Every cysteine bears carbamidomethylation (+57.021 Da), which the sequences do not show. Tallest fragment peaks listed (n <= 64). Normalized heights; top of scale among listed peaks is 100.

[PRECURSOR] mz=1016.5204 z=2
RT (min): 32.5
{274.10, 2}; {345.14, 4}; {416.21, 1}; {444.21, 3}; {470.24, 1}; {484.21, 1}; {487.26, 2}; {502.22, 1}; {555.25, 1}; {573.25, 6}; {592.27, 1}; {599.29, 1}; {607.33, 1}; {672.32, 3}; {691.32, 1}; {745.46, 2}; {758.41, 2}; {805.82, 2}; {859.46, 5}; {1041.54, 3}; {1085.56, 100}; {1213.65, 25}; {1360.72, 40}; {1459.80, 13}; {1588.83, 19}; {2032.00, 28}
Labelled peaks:
y4 487.26
y7 758.41
y8 859.46
y10 1085.56
y11 1213.65
y11 2+ 607.33
y12 1360.72
y13 1459.80
y14 1588.83
b3 274.10
b4 345.14
b5 444.21
b6 573.25
b7 672.32
y4-NH3 470.24
a5 416.21
Possible peptides:
1. ASDAVEVFKPETGLTPTNR, 0.99
Intensity explained: 84%
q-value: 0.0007
Precursor neutral mass: 2031.026 Da
Residues the ladder does not order: A1-D3, P10-E11, G13-T15, P16-R19

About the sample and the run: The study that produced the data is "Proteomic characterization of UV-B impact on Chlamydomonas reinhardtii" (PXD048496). Source organism: Chlamydomonas reinhardtii. Conditions of this sample: material: cells, membrane-enriched pellet; treatment: control (UV-B blocked); time: 16 h; medium: High Salt Medium. Enzymatic digestion was performed using trypsin. The measurements were made on Q Exactive HF.